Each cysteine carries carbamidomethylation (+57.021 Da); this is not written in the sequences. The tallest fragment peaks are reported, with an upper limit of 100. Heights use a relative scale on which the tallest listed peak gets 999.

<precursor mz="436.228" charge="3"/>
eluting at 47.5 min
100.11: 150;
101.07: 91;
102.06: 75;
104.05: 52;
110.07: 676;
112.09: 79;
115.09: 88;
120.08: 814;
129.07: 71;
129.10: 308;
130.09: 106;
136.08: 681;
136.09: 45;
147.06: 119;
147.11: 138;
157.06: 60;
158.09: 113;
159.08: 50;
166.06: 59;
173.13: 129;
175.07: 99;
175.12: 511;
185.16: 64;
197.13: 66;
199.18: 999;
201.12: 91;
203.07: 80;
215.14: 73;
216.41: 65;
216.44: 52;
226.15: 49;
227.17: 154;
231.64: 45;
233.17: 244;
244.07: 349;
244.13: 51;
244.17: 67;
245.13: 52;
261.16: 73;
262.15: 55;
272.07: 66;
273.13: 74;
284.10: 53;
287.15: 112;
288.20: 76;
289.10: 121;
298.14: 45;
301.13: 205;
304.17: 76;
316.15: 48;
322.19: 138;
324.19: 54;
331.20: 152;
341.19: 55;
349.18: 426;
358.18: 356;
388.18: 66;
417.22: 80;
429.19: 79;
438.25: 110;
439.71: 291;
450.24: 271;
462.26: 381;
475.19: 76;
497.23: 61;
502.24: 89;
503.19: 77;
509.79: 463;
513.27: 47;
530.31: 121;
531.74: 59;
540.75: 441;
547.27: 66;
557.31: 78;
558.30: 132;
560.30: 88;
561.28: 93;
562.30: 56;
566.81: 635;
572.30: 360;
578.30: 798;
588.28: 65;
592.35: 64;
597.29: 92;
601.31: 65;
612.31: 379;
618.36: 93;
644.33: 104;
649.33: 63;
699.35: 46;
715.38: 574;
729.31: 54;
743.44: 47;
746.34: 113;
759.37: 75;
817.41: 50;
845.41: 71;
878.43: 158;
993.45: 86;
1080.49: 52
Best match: (carb)-MNFRPGVLSSR [80%] / something unlisted [20%]
Measured neutral mass: 1305.662 Da
Identified fragments:
mz,ion
104.05,Imm-M
112.09,Imm-R-NH3
120.08,Imm-F
147.06,a1
158.09,y1-NH3
175.12,y1
231.64,y4²⁺
245.13,y2-NH3
262.15,y2
272.07,b2-NH3
289.10,b2
349.18,y3
462.26,y4
509.79,y9²⁺
558.30,y10-NH3²⁺
566.81,y10²⁺
618.36,y6
729.31,b6-NH3
746.34,b6
817.41,a7
845.41,b7

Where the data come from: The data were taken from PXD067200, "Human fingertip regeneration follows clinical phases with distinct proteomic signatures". Sample from Homo sapiens. The sample: material: wound fluid; clinical group: fingertip amputation wound; treatment: silicone finger cap. Protease for the digest: trypsin. Spectra from Q Exactive HF.